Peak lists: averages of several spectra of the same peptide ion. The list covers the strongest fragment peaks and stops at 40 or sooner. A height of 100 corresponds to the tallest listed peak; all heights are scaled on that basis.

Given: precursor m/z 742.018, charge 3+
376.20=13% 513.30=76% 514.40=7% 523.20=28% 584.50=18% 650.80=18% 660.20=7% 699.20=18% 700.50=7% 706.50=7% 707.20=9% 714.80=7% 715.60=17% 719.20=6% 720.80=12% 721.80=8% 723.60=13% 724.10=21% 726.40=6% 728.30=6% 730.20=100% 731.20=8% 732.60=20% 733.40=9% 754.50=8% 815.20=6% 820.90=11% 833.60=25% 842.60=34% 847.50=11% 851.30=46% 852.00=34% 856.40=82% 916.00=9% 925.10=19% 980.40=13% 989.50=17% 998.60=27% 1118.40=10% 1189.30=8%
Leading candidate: DIFFPSGSEVEESTDAPIQR
Reliability: 0.99
Could also be: nothing close
Modified residues: none; Formula: C97H146N24O36; Theoretical neutral mass: 2223.0332 Da; Matched intensity: 54%; Cleavages seen: 8 of 19
Marked peaks: 376.20 -> b3, 513.30 -> y4, 514.40 -> y4 13C, 523.20 -> b4, 660.20 -> b12-H2O 2+, 699.20 -> y6, 707.20 -> b6, 754.50 -> b14-H2O 2+, 820.90 -> b15 2+, 842.60 -> y16-H2O 2+, 847.50 -> b16-H2O 2+, 851.30 -> b8 or y16 2+, 856.40 -> b16 2+, 916.00 -> y17-H2O 2+, 925.10 -> y17 2+, 980.40 -> b9, 989.50 -> y18-H2O 2+, 998.60 -> y18 2+

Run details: Species: Schizosaccharomyces pombe. Method used for fragmentation: CID. MS2 resolution: low (0.5 m/z tolerance).